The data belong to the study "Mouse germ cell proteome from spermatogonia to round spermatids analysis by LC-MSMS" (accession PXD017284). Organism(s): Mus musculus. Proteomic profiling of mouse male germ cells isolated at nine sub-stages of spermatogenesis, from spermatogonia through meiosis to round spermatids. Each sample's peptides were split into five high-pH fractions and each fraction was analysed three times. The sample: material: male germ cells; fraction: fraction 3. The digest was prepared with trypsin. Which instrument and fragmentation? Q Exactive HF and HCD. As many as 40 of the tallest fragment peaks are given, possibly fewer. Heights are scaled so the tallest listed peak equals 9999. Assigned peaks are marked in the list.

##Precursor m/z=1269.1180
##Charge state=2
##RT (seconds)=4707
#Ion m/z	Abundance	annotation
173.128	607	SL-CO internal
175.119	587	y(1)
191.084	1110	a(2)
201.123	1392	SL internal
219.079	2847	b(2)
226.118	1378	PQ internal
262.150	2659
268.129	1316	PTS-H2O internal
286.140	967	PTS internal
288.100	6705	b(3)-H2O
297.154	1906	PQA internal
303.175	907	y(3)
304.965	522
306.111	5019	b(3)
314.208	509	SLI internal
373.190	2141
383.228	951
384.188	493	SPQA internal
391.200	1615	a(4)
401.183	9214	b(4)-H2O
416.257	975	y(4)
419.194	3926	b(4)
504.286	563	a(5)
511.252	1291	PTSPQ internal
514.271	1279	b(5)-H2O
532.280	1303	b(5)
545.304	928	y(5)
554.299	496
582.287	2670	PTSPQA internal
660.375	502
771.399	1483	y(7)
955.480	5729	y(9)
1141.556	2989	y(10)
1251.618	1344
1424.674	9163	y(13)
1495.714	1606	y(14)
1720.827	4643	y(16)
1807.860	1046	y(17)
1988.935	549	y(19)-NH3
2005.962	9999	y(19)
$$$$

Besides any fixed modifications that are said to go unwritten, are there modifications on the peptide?
No modifications to list.

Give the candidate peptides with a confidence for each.
SMSLIPTSPQAPGEWPSPEELGAR (high, 99%)

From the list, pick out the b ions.
b2, b3, b4 and b5.